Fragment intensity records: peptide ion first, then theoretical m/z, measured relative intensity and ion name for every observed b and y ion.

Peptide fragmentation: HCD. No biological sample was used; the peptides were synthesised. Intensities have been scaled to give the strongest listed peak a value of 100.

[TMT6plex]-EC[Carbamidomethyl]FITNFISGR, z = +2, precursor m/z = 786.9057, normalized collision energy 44
175.119	79	y1
232.140	26	y2
319.172	32	y3
359.213	82	b1
432.257	17	y4
519.243	94	b2
579.325	16	y5
666.312	100	b3
693.368	12	y6
779.396	47	b4
794.416	18	y7
880.444	30	b5
907.500	9	y8
994.487	39	b6
1054.568	6	y9
1141.555	7	b7
1214.599	12	y10
1398.693	4	b10

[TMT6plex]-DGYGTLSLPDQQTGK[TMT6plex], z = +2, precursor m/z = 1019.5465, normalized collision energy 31
345.197	27	b1
376.276	24	y1
402.219	6	b2
433.297	19	y2
534.345	13	y3
565.282	14	b3
622.303	6	b4
662.403	6	y4
723.351	14	b5
790.462	35	y5
836.435	24	b6
847.452	5	y14^2
905.489	16	y6
923.467	36	b7
1002.542	100	y7
1036.551	48	b8
1115.626	14	y8
1202.658	25	y9
1248.631	24	b10
1315.742	9	y10
1416.790	5	y11
1473.811	5	y12
1504.748	4	b12
1693.896	7	y14

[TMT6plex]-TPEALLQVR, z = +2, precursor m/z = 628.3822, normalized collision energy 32
175.119	25	y1
331.218	63	b1
402.246	3	y3
463.277	4	y8^2
515.330	3	y4
557.313	10	b3
699.451	17	y6
741.434	29	b5
828.494	5	y7
854.518	17	b6
925.547	100	y8
982.577	18	b7
1081.646	8	b8

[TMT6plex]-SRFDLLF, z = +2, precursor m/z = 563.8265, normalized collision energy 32
166.086	10	y1
279.170	6	y2
368.203	100	b4^2
424.745	31	b5^2
473.303	1	b2
481.287	52	b6^2
735.399	7	b4
848.483	8	b5
961.567	7	b6

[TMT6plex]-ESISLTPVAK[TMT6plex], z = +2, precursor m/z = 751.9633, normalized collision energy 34
359.213	34	b1
376.276	36	y1
446.245	33	b2
447.313	33	y2
546.381	4	y3
559.329	30	b3
643.434	100	y4
646.361	31	b4
744.482	38	y5
759.445	34	b5
857.566	9	y6
860.493	45	b6
944.598	20	y7
1056.614	7	b8
1057.682	5	y8
1127.651	5	b9
1144.714	10	y9